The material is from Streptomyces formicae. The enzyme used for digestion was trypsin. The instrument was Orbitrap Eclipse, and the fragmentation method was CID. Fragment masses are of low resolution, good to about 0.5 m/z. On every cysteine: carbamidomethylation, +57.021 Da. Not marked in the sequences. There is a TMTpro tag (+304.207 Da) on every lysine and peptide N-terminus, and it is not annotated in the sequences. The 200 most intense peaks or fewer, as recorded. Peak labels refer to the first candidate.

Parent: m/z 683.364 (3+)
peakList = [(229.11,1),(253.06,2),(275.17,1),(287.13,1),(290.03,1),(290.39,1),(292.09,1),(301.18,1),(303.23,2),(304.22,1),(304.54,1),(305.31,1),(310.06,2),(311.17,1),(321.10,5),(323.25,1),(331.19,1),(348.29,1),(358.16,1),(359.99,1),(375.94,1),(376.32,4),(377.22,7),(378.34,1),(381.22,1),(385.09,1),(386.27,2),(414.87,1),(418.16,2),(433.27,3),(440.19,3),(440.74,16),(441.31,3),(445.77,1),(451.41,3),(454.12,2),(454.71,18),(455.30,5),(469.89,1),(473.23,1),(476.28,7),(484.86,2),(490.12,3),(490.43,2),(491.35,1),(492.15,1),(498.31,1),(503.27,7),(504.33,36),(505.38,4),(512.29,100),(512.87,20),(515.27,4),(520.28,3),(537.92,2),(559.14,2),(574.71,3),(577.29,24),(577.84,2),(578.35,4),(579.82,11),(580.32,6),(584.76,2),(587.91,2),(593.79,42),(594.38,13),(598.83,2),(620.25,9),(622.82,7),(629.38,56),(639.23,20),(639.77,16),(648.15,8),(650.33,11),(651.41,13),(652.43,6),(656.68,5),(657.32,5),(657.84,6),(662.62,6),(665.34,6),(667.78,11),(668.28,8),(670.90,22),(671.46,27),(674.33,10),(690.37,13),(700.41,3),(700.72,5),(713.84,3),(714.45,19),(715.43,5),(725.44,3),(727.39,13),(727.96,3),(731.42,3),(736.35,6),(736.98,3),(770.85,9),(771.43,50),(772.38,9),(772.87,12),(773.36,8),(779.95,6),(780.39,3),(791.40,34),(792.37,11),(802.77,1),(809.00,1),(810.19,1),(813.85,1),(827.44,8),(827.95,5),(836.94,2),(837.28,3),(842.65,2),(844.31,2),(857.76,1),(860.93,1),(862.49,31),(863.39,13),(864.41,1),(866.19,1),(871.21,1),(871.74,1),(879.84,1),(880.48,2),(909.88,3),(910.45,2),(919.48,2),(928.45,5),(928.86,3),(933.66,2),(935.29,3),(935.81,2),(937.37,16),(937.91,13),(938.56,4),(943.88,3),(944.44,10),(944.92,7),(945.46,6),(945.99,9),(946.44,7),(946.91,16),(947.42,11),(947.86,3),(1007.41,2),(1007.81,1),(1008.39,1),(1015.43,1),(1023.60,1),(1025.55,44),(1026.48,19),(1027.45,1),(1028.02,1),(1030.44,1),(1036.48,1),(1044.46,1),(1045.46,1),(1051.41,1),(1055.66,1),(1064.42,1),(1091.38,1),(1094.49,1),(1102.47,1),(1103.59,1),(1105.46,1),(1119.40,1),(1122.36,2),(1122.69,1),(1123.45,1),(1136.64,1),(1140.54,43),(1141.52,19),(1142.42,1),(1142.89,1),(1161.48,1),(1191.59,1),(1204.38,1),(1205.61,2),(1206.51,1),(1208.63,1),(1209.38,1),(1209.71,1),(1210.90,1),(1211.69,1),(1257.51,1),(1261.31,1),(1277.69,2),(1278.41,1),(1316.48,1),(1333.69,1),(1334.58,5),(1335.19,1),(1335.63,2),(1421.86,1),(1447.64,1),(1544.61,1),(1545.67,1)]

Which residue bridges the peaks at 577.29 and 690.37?
gap=113.08; residue=leucine or isoleucine (L/I); residue mass=113.08

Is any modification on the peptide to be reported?
No.

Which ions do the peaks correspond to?
ion	m/z
y3+ +SDR	377.22
y5+ +SL	577.29
y6+ +L	690.37
y7+ +T	791.40
y8+ +A	862.49
y9+ +Y	1025.55
y10+ +D	1140.54
y11++ +H	639.23
y12+ +G	1334.58
y12++	667.78
y14++ +PL	772.87
b1+ +A	376.32
b2+ +G	433.27
b3+ +A	504.33
b5+ +PL	714.45
b6+ +G	771.43
b7++ +H	454.71
b8++ +D	512.29
b9++ +Y	593.79
b10++ +A	629.38
b12++ +TL	736.35
b13++ +S	779.95
b16++ +LSD	937.37
b10-H2O++	620.25
b11-H2O++	670.90
b12-H2O++	727.39
b13-H2O++	770.85
b14-H2O++	827.44
a3+	476.28
y3+ 13C	378.34
b3+ 13C	505.38
b5+ 13C	715.43
b6+ 13C	772.38
y7+ 13C	792.37
y8+ 13C	863.39
y9+ 13C	1026.48
y10+ 13C	1141.52

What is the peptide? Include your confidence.
AGAPLGHDYATLSLSDR
Probability: 99%